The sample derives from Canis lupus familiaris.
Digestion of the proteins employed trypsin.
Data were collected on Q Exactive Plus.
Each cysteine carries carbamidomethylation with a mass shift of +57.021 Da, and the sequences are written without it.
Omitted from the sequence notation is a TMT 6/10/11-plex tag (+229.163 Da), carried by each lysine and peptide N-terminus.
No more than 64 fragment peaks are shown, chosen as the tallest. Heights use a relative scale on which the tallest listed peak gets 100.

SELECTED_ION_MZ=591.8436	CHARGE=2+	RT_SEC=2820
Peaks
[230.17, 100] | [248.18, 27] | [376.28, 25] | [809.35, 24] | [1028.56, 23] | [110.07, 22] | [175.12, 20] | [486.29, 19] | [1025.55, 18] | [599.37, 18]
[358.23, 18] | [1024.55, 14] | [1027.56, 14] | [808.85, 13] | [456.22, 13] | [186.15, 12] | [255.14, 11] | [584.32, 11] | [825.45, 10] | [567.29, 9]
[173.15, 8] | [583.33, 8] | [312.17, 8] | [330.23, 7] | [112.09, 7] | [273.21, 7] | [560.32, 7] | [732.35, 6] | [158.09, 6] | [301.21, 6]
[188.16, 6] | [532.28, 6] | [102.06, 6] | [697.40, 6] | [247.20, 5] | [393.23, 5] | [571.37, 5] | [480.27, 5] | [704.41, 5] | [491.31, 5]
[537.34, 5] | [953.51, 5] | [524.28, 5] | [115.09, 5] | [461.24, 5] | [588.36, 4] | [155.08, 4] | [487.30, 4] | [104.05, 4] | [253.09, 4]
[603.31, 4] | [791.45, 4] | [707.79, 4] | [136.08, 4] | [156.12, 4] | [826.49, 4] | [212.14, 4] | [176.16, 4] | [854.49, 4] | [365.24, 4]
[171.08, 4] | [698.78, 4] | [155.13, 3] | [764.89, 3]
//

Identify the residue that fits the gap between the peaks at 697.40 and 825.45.
For a gap of 128.05, the match is glutamine (Q), with residue mass 128.06.

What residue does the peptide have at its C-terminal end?
That is arginine (R).

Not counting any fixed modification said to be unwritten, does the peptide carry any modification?
None to report.

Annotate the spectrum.
112.09 imm(R-17)
158.09 y1-17
175.12 y1
230.17 intact tag
255.14 y2-17
312.17 y3-17
330.23 a1
358.23 b1
486.29 b2
567.29 y6-17
571.37 a3
583.33 p-17^2
584.32 y6
599.37 b3
697.40 y7
825.45 y8
854.49 b6

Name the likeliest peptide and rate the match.
QQLPGTGPR (secure)

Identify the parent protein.
Ig-like domain-containing protein (A0A8C0TTF0), residues 57 to 65; it is shared, with other genes numbering 41.